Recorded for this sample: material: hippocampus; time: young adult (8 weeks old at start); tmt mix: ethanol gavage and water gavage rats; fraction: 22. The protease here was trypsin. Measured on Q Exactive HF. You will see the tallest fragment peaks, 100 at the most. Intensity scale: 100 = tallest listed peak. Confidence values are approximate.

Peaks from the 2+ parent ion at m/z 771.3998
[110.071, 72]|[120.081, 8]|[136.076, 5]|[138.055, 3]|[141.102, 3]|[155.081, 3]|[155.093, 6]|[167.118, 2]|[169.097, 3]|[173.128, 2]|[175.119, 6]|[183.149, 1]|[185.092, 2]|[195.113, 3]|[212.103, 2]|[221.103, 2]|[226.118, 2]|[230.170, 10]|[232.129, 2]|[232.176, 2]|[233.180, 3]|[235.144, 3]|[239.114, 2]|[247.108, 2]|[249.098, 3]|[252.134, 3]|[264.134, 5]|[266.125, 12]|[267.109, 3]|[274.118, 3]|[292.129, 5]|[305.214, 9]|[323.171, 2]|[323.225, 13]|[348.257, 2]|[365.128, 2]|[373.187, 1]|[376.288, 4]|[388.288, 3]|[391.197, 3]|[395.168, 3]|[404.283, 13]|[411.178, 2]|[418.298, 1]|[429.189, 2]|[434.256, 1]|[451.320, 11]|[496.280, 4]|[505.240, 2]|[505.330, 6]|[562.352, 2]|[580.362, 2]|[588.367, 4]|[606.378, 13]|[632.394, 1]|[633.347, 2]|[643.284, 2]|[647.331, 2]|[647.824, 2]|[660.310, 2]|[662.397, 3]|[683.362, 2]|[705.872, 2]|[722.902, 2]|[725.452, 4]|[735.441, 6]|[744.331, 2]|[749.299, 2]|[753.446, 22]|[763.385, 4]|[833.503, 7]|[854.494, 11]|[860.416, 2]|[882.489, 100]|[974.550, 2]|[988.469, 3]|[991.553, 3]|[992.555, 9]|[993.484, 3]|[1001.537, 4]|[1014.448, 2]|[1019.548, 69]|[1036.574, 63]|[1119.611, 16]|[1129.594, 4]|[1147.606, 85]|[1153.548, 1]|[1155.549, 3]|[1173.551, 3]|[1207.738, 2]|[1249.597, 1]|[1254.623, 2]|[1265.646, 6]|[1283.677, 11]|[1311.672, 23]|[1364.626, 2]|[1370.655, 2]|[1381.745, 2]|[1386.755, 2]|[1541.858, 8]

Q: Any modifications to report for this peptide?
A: Yes, this peptide carries a TMTpro tag on the N-terminus.

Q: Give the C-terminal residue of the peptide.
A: Residue: asparagine (N).

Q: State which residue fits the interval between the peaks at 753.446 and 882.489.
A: Taking the difference yields 129.043, in agreement with glutamate (E), residue mass 129.043.

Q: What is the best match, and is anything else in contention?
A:
#1 (tmtpro)-VTTFEHQYVN - near certain

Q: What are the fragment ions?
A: 232.129: y2; 660.310: y5; 404.283: b1; 505.330: b2; 606.378: b3; 753.446: b4; 882.489: b5; 1019.548: b6; 1147.606: b7; 505.240: y4-18; 643.284: y5-17; 588.367: b3-18; 735.441: b4-18; 1001.537: b6-18; 1129.594: b7-18; 647.331: b8-17^2+; 376.288: a1; 725.452: a4; 854.494: a5; 991.553: a6; 1119.611: a7; 239.114: EH-28 internal; 249.098: EH-18 internal; 264.134: QY-28 internal; 266.125: HQ internal; 267.109: EH internal; 292.129: QY internal; 391.197: QYV internal; 395.168: EHQ internal; 429.189: HQY internal; 110.071: imm. H; 120.081: imm. F; 136.076: imm. Y; 305.214: whole tag